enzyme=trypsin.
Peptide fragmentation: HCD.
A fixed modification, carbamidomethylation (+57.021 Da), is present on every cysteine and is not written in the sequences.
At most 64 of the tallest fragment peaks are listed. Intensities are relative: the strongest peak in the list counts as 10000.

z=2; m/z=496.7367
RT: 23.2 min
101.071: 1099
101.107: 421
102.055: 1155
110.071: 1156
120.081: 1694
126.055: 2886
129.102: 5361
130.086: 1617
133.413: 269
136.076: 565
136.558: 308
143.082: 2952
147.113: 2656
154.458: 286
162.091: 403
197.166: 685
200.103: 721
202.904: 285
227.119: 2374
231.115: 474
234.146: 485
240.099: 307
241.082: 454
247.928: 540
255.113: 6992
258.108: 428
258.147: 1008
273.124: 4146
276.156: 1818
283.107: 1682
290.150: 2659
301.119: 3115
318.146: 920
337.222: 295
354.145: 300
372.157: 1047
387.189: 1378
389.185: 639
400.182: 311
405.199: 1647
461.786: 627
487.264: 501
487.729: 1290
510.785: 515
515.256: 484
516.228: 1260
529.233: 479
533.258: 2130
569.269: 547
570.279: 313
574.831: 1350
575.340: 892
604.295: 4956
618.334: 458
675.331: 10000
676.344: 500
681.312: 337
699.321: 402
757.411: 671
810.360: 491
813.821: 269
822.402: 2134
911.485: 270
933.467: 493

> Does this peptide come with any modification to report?
Yes, it bears acetylation on the N-terminus.

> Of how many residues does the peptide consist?
8 residues in total.

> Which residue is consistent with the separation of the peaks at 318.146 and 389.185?
Peak-to-peak difference 71.039; matches alanine (A), residue mass 71.037.

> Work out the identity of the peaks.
[(147.113, "y1"), (276.156, "y2"), (405.199, "y3"), (533.258, "y4"), (604.295, "y5"), (675.331, "y6"), (822.402, "y7"), (318.146, "b2"), (389.185, "b3"), (129.102, "y1-H2O"), (130.086, "y1-NH3"), (258.147, "y2-H2O"), (387.189, "y3-H2O"), (516.228, "y4-NH3"), (301.119, "b2-NH3"), (372.157, "b3-NH3"), (143.082, "a1"), (290.150, "a2"), (487.729, "p-H2O²⁺"), (200.103, "AQ internal"), (240.099, "QE-H2O internal"), (258.108, "QE internal"), (400.182, "AAQE internal"), (101.071, "immonium Q"), (101.107, "immonium K"), (102.055, "immonium E"), (120.081, "immonium F")]

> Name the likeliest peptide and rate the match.
#1 [Acetyl]-QFAAQEEK, 99%

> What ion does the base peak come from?
The ion observed at m/z 675.331 is y6. It represents the last 6 residues (AAQEEK), charge 1+.

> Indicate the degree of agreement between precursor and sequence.
Referenced to the computed m/z of 496.7378, the error is -2.2 ppm.

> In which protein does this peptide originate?
STE20-like serine/threonine-protein kinase (SLK, Q9H2G2), residues 1107 to 1114.

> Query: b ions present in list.
b2 and b3.